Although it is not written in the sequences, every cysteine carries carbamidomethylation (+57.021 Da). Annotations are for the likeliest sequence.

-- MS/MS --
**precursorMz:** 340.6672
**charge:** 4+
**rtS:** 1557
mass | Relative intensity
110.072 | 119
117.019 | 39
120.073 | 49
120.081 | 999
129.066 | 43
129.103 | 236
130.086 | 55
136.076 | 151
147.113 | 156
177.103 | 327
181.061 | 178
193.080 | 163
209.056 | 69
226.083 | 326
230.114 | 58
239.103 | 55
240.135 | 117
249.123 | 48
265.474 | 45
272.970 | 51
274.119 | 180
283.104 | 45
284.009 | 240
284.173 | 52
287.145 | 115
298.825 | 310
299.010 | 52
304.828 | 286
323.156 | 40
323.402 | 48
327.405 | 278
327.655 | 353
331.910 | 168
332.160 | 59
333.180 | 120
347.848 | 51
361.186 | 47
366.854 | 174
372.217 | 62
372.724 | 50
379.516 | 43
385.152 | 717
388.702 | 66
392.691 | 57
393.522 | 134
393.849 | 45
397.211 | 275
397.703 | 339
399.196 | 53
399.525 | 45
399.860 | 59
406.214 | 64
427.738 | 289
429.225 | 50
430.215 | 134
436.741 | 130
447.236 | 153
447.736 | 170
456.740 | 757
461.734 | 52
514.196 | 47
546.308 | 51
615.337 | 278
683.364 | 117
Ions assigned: 147.113 [y1], 284.173 [y2], 447.236 [y3], 546.308 [y4], 683.364 [y5], 406.214 [y6^2], 456.740 [y7^2], 304.828 [y7^3], 129.103 [y1-H2O], 130.086 [y1-NH3], 429.225 [y3-H2O], 430.215 [y3-NH3], 397.703 [y6-NH3^2], 447.736 [y7-H2O^2], 226.083 [b2-H2O], 283.104 [b3-H2O], 110.072 [immonium H], 120.081 [immonium F], 136.076 [immonium Y]
Best candidate: ENGFTQHVYHK
Assignment confidence: very high
Alternative assignments: none
PTMs: none
Precursor error: +2.2 ppm
Share of listed intensity explained: 42%
Source protein: La-related protein 1 (LARP1, Q6PKG0)
Protein positions: 882-892
Neutral mass: 1358.640 Da
Order not fixed by the main ion series: E1-F4

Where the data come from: Sample from Homo sapiens. Proteolytic enzyme: trypsin. The data were collected using HCD fragmentation.